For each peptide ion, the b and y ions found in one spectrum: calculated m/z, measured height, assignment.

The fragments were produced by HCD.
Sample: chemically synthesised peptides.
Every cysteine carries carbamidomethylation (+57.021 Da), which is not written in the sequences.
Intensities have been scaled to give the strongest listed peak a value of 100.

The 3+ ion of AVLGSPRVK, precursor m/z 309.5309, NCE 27
147.113 3% y1, 171.113 33% b2, 250.171 12% y4(2+),
293.687 14% y5(2+), 322.198 14% y6(2+), 378.740 26% y7(2+),
402.282 2% y3, 499.335 41% y4, 586.367 24% y5,
643.389 100% y6, 756.473 3% y7

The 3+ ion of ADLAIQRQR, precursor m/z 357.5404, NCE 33
175.119 62% y1, 187.071 17% b2, 230.143 2% y3(2+),
294.172 7% y4(2+), 300.155 11% b3, 303.178 14% y2,
350.714 24% y5(2+), 386.233 69% y6(2+), 442.775 100% y7(2+),
500.288 54% y8(2+), 587.337 6% y4, 700.421 4% y5,
771.458 5% y6

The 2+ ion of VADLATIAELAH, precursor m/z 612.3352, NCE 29
156.077 27% y1, 171.113 38% b2, 227.114 21% y2,
286.140 100% b3, 340.198 14% y3, 399.224 18% b4,
469.241 14% y4, 470.261 14% b5, 540.278 46% y5,
571.309 5% b6, 653.362 29% y6, 684.393 2% b7,
754.409 74% y7, 825.446 62% y8, 938.531 14% y9,
1053.557 33% y10, 1124.595 12% y11

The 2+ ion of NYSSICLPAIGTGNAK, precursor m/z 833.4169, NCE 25
147.113 2% y1, 218.150 1% y2, 278.114 31% b2,
365.146 9% b3, 389.214 2% y4, 452.178 5% b4,
490.262 3% y5, 547.283 27% y6, 565.262 4% b5,
607.832 2% y12(2+), 660.367 7% y7, 694.864 4% y14(2+),
725.292 6% b6, 731.405 3% y8, 776.395 2% y15(2+),
828.457 100% y9, 838.376 11% b7, 941.541 23% y10,
1006.466 2% b9, 1101.572 67% y11, 1119.550 5% b10,
1214.656 16% y12, 1301.688 19% y13, 1388.720 20% y14

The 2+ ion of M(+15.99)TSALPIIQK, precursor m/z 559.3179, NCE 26
147.113 9% y1, 249.090 56% b2, 275.171 15% y2,
299.700 3% y5(2+), 336.122 7% b3, 356.242 2% y6(2+),
388.255 14% y3, 407.159 14% b4, 501.340 3% y4,
520.244 13% b5, 598.392 100% y5, 617.296 2% b6,
711.476 27% y6, 730.380 4% b7, 782.513 32% y7,
843.464 3% b8, 869.545 62% y8, 970.593 11% y9

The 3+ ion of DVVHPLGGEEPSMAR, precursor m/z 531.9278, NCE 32
175.119 6% y1, 215.103 8% b2, 246.156 7% y2,
281.144 49% y5(2+), 377.197 9% y3, 451.230 22% b4,
464.229 34% y4, 548.283 2% b5, 561.281 100% y5,
572.277 2% y11(2+), 661.367 6% b6, 690.324 11% y6,
718.388 4% b7, 775.410 11% b8, 904.452 27% b9,
933.409 3% y9, 1033.495 11% b10, 1143.546 5% y11

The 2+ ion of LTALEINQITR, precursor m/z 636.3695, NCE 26
175.119 9% y1, 215.139 37% b2, 276.167 20% y2,
286.176 29% b3, 389.251 11% y3, 399.260 14% b4,
437.243 2% y7(2+), 493.785 12% y8(2+), 517.309 11% y4,
528.303 20% b5, 529.304 15% y9(2+), 579.828 9% y10(2+),
631.352 61% y5, 641.387 6% b6, 744.436 75% y6,
755.430 2% b7, 873.479 100% y7, 883.488 3% b8,
986.563 44% y8, 996.572 2% b9, 1057.600 63% y9,
1158.648 9% y10

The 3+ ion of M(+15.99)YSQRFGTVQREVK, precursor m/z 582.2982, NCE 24
246.181 50% y2, 717.894 75% y12(2+), 750.357 100% b12(2+),
799.891 25% b13(2+)

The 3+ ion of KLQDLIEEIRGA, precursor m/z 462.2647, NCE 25
147.076 3% y2, 299.682 3% b5(2+), 303.178 15% y3,
337.677 6% y6(2+), 356.224 3% b6(2+), 370.245 3% b3,
394.219 6% y7(2+), 416.262 24% y4, 420.745 2% b7(2+),
485.272 21% b4, 545.304 43% y5, 598.356 100% b5,
619.859 2% b10(2+), 674.347 94% y6, 711.440 30% b6,
787.431 5% y7, 840.483 5% b7, 969.525 1% b8

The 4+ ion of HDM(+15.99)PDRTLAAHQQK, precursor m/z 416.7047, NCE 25
253.093 33% b2, 270.648 50% y4(2+), 351.537 33% y9(3+),
403.230 33% y3, 421.196 17% b11(3+), 463.882 33% b12(3+),
471.242 33% y12(3+), 491.724 50% b8(2+), 506.569 50% b13(3+),
509.584 33% y13(3+), 527.243 83% b9(2+), 540.289 33% y4,
562.761 100% b10(2+), 631.291 17% b11(2+), 632.841 50% y11(2+)

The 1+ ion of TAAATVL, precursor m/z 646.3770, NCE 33
173.092 47% b2, 231.170 16% y2, 244.129 100% b3,
315.166 45% b4, 416.214 28% b5, 515.282 6% b6

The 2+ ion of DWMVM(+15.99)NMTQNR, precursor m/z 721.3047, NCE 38
175.119 36% y1, 289.162 6% y2, 302.114 100% b2,
417.220 15% y3, 433.154 7% b3, 518.268 26% y4,
649.309 12% y5, 763.352 33% y6, 910.387 13% y7,
1009.455 6% y8

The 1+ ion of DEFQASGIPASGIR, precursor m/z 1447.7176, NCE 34
175.119 74% y1, 245.077 12% b2, 288.203 6% y2,
345.224 15% y3, 392.145 9% b3, 432.257 12% y4,
520.204 15% b4, 591.241 22% b5, 600.346 53% y6,
678.273 6% b6, 713.430 8% y7, 735.294 22% b7,
770.452 19% y8, 848.378 14% b8, 857.484 11% y9,
928.521 13% y10, 1056.580 6% y11, 1203.648 49% y12,
1332.691 100% y13

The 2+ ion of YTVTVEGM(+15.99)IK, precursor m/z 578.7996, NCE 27
147.113 3% y1, 260.197 3% y2, 265.118 50% b2,
346.686 2% y6(2+), 364.187 4% b3, 397.210 2% y7(2+),
407.232 2% y3, 446.744 8% y8(2+), 464.254 19% y4,
465.234 9% b4, 497.268 1% y9(2+), 564.303 1% b5,
593.296 42% y5, 692.365 42% y6, 793.412 100% y7,
892.481 74% y8, 993.529 17% y9